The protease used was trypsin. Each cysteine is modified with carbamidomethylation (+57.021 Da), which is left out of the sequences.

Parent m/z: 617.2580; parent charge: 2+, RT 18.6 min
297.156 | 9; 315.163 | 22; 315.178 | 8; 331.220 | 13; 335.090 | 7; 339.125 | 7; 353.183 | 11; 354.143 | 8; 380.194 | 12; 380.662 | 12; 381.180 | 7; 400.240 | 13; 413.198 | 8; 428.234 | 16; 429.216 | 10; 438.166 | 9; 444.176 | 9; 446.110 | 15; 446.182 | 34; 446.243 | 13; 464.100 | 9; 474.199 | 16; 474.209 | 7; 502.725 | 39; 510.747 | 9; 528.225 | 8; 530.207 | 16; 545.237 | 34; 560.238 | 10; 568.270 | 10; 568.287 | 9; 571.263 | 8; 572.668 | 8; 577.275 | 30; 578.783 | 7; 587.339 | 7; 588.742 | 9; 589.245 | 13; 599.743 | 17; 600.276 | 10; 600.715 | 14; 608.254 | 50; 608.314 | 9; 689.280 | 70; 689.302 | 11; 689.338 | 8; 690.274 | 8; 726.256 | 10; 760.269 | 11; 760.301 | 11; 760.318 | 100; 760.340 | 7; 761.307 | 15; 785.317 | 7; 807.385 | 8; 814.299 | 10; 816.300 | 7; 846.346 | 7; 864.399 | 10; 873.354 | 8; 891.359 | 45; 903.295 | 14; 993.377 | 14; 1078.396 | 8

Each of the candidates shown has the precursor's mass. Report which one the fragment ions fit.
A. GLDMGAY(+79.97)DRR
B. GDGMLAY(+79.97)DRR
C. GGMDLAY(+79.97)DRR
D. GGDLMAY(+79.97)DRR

GGDLMAY(+79.97)DRR, listed as D.

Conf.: 0.99
Matched peaks: {"331.220": "y2", "380.662": "y5^2", "428.234": "y3-H2O", "429.216": "y3-NH3", "446.182": "y6^2", "446.243": "y3", "474.199": "b5", "502.725": "y7^2", "530.207": "b9^2", "545.237": "b6", "560.238": "y8^2", "568.270": "prec-H3PO4^2", "588.742": "y9^2", "608.254": "prec-H2O^2", "689.280": "y4", "760.318": "y5", "873.354": "y6-H2O", "891.359": "y6", "903.295": "b8"}